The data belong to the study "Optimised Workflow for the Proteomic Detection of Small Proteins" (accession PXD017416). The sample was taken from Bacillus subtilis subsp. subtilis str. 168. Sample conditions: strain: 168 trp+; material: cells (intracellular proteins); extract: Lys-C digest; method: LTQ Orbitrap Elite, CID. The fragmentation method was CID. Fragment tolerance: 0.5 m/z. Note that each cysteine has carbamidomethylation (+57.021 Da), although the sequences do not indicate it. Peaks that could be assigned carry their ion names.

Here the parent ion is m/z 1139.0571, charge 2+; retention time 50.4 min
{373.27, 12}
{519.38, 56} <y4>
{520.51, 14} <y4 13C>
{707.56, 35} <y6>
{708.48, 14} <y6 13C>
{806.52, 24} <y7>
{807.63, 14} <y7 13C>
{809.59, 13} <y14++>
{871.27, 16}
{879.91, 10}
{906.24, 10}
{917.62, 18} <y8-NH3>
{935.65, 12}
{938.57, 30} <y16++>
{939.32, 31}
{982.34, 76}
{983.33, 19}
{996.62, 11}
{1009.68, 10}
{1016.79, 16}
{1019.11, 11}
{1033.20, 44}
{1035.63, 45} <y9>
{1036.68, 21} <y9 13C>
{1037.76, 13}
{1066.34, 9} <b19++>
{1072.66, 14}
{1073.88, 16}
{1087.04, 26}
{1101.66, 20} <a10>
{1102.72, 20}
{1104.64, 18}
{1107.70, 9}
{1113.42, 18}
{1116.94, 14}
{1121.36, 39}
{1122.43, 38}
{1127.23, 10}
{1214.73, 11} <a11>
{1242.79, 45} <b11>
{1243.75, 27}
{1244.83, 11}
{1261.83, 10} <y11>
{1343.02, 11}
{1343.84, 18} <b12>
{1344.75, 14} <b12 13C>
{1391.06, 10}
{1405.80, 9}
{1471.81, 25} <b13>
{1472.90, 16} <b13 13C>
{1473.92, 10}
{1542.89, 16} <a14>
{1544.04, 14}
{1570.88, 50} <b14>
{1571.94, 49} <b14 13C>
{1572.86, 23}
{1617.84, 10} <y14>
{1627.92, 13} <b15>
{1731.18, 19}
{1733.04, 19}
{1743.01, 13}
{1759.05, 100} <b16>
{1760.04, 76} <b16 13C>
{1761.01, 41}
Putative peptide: ANTDEEARELLTQVGMPFQK
Certainty: high
PTMs: none
Theoretical neutral mass: 2276.1107 Da
Matched intensity: 52%
Cleavages seen: 10 of 19
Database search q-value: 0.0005
From protein: Large ribosomal subunit protein uL5 (rplE, P12877)
Cleavage: one end was not made by the enzyme
Residues whose order the peaks leave open: A1-D4, A7-E9, P17-Q19